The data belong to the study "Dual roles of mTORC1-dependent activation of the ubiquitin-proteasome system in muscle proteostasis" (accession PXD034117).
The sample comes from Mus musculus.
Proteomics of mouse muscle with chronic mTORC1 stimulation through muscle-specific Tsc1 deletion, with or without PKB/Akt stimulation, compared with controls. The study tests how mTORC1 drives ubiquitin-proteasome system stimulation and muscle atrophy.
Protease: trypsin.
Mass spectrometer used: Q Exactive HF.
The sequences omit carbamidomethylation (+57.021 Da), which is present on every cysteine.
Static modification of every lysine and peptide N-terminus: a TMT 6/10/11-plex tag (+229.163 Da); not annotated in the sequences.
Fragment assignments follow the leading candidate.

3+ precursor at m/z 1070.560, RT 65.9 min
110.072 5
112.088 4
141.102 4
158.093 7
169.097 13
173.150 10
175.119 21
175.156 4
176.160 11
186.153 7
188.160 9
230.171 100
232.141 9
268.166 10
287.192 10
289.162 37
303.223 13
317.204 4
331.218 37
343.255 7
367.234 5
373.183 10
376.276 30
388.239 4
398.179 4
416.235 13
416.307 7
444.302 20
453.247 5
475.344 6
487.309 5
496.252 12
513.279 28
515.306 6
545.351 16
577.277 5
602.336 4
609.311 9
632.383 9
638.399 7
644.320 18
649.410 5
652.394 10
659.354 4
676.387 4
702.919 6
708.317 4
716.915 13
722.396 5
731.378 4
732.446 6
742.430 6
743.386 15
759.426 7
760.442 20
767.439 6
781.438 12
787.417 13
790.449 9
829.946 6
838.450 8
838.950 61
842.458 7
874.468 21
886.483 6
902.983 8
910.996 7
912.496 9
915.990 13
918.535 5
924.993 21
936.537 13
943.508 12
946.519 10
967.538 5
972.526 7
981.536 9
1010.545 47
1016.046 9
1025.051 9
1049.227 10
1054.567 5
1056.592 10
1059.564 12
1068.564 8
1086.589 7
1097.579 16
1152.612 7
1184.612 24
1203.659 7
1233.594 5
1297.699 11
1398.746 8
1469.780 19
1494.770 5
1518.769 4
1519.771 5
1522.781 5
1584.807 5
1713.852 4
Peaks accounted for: y1 +R = 175.119; y2 +G = 232.141; y5 +PTM(ox) = 577.277; y6 +M = 708.317; b1 +T = 331.218; b2 +I = 444.302; b3 +T = 545.351; b4 +S = 632.383; b5 +Q = 760.442; b6 +W = 946.519; b7++ +K = 652.394; b8++ +E = 716.915; b9++ +E = 781.438; b10++ +D = 838.950; b11++ +A = 874.468; b12++ +T = 924.993; b13++ +L = 981.536; b14++ +S = 1025.051; b15++ +S = 1068.564; b17++ +PA = 1152.612; y1-NH3 = 158.093; y5-CH4SO = 513.279; y6-CH4SO = 644.320; y7-CH4SO = 743.386; y8-CH4SO = 842.458; y10-CH4SO = 1010.545; y11-CH4SO = 1097.579; y12-CH4SO = 1184.612; y13-CH4SO = 1297.699; y14-CH4SO = 1398.746; y15-CH4SO = 1469.780; y16-CH4SO = 1584.807; y17-CH4SO = 1713.852; b5-H2O = 742.430; b10-H2O++ = 829.946; b12-H2O++ = 915.990; b13-H2O++ = 972.526; b14-H2O++ = 1016.046; b15-H2O++ = 1059.564; a1 = 303.223; a2 = 416.307; a5 = 732.446; precursor-CH4SO+++ = 1049.227; int PAV = 268.166; int PAVV = 367.234; int KEED = 731.378; immonium R-NH3 = 112.088; cleaved tag = 230.171
Shortlist:
- TITSQWKEEDATLSSPAVVMPTM(ox)GR [probable]
- TITSQWKEEDATLSSPAVVM(ox)PTMGR [outside chance]
Localization is not certain.
PTMs: oxidation on M23 | Formula: C133[13C]8H231N33[15N]2O45S2 | Calculated mass: 3208.6514 Da | Bonds covered: 20 of 24 | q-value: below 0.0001 | Protein's organism: Mus musculus | Neutral mass: 3208.658 Da